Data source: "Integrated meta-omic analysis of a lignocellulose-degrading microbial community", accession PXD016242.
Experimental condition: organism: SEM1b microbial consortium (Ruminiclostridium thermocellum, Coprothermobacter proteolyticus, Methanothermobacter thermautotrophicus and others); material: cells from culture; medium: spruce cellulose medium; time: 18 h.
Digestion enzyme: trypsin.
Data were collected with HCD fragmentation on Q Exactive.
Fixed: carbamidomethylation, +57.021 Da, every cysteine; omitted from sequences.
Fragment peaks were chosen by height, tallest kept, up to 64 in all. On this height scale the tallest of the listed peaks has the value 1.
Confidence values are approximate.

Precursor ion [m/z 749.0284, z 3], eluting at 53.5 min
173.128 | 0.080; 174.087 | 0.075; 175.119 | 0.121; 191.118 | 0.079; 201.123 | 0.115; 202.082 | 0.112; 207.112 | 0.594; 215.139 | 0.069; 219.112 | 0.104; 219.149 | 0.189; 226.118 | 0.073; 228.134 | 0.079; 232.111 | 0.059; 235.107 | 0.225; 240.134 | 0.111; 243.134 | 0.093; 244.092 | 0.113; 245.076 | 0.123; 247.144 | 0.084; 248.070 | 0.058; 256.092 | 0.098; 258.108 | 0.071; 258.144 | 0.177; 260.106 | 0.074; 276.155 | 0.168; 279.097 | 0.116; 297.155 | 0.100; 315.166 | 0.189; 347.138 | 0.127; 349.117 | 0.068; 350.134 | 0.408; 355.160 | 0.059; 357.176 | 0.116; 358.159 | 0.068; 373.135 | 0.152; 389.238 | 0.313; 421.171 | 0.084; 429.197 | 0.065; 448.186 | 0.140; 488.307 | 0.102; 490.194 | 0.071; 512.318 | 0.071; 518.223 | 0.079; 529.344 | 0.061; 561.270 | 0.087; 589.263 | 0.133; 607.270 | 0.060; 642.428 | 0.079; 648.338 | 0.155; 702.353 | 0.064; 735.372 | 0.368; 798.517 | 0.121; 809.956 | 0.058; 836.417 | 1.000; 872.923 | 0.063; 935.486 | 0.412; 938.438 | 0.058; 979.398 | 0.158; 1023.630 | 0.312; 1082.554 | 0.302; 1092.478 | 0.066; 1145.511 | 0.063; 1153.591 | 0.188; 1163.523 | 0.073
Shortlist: {"AYDASVQDELAFVTSCVLEK": "99%"}
PTMs: only the fixed ones; Chemical formula: C98H153N23O35S; Calculated monoisotopic mass: 2244.0620 Da; Explained intensity: 80%; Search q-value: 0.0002; From protein: Homoserine dehydrogenase (Cthe_1376, A3DF79); Residues: 370-389
Ions assigned:
ion	m/z
internal VT-CO	173.128
internal AF-CO	191.118
internal VT	201.123
a2+	207.112
internal EL-CO	215.139
internal AF	219.112
internal FV-CO	219.149
internal VQ	228.134
internal CV-CO	232.111
b2+	235.107
internal EL	243.134
internal QD	244.092
internal DE	245.076
internal FV	247.144
internal SC	248.070
y2-H2O+	258.144
internal CV	260.106
y2+	276.155
internal YD	279.097
internal SVQ-H2O	297.155
internal SVQ	315.166
internal SCV	347.138
internal TSC	349.117
b3+	350.134
internal DEL	358.159
internal QDE	373.135
y3+	389.238
b4+	421.171
internal DELA	429.197
internal VTSC	448.186
y4+	488.307
b5-H2O+	490.194
b6-H2O+	589.263
b6+	607.270
y5+	648.338
y6+	735.372
y7+	836.417
y8+	935.486
b9+	979.398
y9+	1082.554
b10+	1092.478
b11-H2O+	1145.511
y10+	1153.591
b11+	1163.523